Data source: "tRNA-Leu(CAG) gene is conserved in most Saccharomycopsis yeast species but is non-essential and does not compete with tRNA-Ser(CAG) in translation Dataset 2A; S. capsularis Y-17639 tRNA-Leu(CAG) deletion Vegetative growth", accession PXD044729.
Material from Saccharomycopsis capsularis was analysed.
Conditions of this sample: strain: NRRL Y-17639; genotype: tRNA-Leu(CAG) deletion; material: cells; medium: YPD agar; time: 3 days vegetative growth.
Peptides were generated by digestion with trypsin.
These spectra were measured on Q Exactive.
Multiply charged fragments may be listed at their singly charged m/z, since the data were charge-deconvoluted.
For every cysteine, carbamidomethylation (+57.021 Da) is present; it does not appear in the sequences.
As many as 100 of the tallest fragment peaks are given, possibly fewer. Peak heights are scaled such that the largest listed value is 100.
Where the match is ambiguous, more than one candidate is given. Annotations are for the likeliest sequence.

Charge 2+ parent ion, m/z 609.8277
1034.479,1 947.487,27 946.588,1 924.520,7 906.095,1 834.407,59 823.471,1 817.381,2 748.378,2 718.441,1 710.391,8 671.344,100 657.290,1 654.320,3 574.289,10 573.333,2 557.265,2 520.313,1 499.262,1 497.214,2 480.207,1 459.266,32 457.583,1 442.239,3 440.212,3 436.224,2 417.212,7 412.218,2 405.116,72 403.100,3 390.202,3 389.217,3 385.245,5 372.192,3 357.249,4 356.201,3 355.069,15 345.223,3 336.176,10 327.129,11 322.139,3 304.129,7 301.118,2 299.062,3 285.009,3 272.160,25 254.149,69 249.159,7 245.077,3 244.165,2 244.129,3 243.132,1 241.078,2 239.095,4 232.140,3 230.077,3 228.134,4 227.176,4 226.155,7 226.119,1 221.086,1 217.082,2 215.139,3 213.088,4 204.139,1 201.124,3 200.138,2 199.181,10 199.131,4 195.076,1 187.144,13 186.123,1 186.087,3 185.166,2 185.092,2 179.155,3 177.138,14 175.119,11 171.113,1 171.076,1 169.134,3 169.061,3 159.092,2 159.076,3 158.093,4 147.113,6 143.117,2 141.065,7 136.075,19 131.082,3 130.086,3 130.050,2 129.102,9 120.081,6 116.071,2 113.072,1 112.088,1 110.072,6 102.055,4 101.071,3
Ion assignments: 175.12 is y1 +R, 232.14 is y2 +G, 345.22 is y3 +I, 459.27 is y4 +N, 574.29 is y5 +D, 671.34 is y6 +P, 336.18 is y6++, 834.41 is y7 +Y, 947.49 is y8 +I, 159.08 is b2 +GT, 272.16 is b3 +I, 385.25 is b4 +I, 158.09 is y1-NH3, 442.24 is y4-NH3, 557.27 is y5-NH3, 654.32 is y6-NH3, 817.38 is y7-NH3, 141.07 is b2-H2O, 254.15 is b3-H2O, 131.08 is a2, 244.17 is a3, 357.25 is a4, 143.12 is internal IG-CO, 171.11 is internal IG, 185.09 is internal PD-CO, 187.14 is internal TI-CO, 199.18 is internal II-CO, 200.14 is internal NI-CO, 213.09 is internal PD, 215.14 is internal TI, 227.18 is internal II, 228.13 is internal NI, 230.08 is internal DN, 327.13 is internal PDN, 440.21 is internal PDNI, 112.09 is R-NH3 immonium, 136.08 is Y immonium
Top candidate: GTIIYPDNIGR, probability 99%
Molecular formula: C54H87N15O17
Theoretical neutral mass: 1217.6404 Da
Mass error: +0.3 ppm
Share of listed intensity explained: 63%
Bonds covered: 9 of 10
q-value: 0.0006
Neutral mass: 1217.641 Da